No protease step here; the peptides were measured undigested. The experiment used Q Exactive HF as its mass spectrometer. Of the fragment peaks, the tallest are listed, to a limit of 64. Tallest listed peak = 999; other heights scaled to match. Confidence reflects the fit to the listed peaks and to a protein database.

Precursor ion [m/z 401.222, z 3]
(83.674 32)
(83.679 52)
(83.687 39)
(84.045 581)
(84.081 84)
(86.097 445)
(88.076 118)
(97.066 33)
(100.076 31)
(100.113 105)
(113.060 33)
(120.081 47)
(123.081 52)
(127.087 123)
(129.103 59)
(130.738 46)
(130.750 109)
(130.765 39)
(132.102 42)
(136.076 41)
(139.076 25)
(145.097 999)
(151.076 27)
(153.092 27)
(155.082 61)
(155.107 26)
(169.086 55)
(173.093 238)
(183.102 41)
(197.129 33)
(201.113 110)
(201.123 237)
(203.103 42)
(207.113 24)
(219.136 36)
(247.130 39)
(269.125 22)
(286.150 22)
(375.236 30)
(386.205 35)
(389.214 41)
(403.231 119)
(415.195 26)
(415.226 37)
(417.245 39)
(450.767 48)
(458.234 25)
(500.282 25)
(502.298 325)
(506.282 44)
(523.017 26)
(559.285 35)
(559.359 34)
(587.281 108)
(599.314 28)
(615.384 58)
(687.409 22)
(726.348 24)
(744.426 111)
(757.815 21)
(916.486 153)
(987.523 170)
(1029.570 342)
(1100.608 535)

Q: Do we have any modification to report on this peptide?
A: No reportable modification.

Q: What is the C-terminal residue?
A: L/I = leucine or isoleucine.

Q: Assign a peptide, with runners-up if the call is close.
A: TAEREIVRDI
How sure: 0.99
Could also be: -

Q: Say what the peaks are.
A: imm E-H2O = 84.045; imm L/I = 86.097; y1 = 132.102; a2 = 145.097; b2-H2O = 155.082; b2 = 173.093; y2 = 247.130; internal ER = 286.150; y3-NH3 = 386.205; y3 = 403.231; internal ERE = 415.195; y7++ = 450.767; b4 = 458.234; y4 = 502.298; y8-H2O++ = 506.282; a5 = 559.285; b5 = 587.281; y5 = 615.384; y6 = 744.426; y8 = 1029.570; y9 = 1100.608

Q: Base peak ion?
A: The ion a2 accounts for m/z 145.097: the first 2 residues (TA), charge 1+, minus CO.

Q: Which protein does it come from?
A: Actin, cytoplasmic 2 (ACTG1, P63261), residues 203 to 212; the same sequence is also encoded elsewhere (other genes: 5).

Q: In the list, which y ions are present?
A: y1, y2, y3, y4, y5, y6, y7, y8 and y9.